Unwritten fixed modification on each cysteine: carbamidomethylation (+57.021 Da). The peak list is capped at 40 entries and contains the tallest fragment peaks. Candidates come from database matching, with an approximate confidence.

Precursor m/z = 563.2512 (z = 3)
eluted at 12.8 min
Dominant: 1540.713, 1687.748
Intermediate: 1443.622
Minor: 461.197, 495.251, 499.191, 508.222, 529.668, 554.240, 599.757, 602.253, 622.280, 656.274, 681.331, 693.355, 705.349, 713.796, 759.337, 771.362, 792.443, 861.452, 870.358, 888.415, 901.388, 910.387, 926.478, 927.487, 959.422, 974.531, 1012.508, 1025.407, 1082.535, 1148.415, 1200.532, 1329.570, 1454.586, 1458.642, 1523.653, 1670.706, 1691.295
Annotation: 602.25 = b5; 622.28 = y4; 656.27 = y10-H2O++; 713.80 = y11-NH3++; 759.34 = y5; 870.36 = y6-NH3; 1200.53 = y9; 1329.57 = y10; 1443.62 = y11; 1523.65 = y12-NH3; 1687.75 = parent
Candidate: FPNQ[+0.9840]NQAQHCWTR
Reliability: 80%
Also possible: FPN[+0.9840]QNQAQHCWTR, 10%; FPNQNQAQ[+0.9840]HCWTR, 5%
Positional isomers that this scan does not fully resolve.
Measured neutral mass: 1686.732 Da

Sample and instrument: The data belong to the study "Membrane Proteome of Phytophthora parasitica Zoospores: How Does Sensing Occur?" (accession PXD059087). Species: Phytophthora nicotianae. The sample: material: zoospore flagella membrane fraction; time: zoospore stage; medium: V8 liquid medium, then 2% water agar for 7 days, zoospores released in water; extract: membrane-enriched (Mem-PER), SDS-PAGE gel band in-gel tryptic digest. Peptides were generated by digestion with trypsin. The mass spectrometer used for acquisition was timsTOF Pro.